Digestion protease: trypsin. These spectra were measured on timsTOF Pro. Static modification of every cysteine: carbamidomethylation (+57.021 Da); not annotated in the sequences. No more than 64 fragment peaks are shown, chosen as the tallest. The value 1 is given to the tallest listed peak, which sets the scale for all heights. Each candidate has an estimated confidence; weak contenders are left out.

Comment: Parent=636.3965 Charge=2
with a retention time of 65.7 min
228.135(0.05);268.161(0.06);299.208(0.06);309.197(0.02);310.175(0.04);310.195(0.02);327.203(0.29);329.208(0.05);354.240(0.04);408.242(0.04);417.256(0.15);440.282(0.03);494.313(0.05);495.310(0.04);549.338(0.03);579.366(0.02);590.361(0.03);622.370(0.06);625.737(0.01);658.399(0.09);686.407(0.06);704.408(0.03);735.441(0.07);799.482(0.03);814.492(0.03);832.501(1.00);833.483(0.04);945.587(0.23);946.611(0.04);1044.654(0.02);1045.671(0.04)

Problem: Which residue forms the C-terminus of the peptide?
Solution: Lysine, i.e. K.

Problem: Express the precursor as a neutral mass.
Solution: 1270.778 Da; that is (m/z − 1.00728) times 2.

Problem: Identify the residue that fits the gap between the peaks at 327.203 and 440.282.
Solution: The difference is 113.079, which corresponds to leucine or isoleucine (L/I), residue mass 113.084.

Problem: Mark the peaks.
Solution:
m/z 832.501: y_8
m/z 327.203: b_3
m/z 945.587: y_9
m/z 735.441: y_7
m/z 622.370: y_6
m/z 299.208: a_3
m/z 228.135: b_2
m/z 494.313: y_4
m/z 310.175: b_3-NH3
m/z 408.242: y_8-NH3++
m/z 440.282: b_4
m/z 549.338: int(PLGAPL)
m/z 1044.654: y_10
m/z 579.366: y_11++
m/z 309.197: b_3-H2O

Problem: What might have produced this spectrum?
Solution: NLVIPLGAPLHK - high

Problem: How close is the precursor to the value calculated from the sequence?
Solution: Expected m/z 636.3953; deviation +1.8 ppm.

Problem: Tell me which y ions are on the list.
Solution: y4, y6, y7, y8, y9, y10 and y11.